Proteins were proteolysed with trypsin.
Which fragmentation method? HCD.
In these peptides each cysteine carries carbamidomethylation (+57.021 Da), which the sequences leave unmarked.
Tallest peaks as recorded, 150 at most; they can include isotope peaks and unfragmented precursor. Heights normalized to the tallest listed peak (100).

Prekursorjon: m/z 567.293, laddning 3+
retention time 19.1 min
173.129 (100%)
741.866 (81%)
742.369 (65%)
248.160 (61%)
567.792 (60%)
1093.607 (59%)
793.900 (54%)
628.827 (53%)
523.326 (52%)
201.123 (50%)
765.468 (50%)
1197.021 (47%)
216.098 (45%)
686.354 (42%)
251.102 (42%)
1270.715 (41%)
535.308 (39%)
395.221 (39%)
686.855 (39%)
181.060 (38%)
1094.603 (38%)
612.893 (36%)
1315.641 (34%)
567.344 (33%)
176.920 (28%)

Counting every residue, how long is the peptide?
14 residues long.

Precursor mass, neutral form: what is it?
Subtract 1.00728 from the m/z and multiply the result by 3: 1698.857 Da.

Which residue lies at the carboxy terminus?
Lysine, written K.

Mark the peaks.
y2 +TK: 248.160
y3 +F: 395.221
y4 +K: 523.326
y6 +NK: 765.468
y9 +NDV: 1093.607
y10++ +Y: 628.827
y11++ +D: 686.354
y13++ +SQ: 793.900
b2 +LS: 201.123
y12-NH3++: 741.866
a2: 173.129
internal-SQ: 216.098
y11++ M+1: 686.855
y12-NH3++ M+1: 742.369
y9 M+1: 1094.603

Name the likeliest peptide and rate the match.
LSQDYNDVNKKFTK
Confidence: 99%

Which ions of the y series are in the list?
y2, y3, y4, y6, y9, y10, y11 and y13.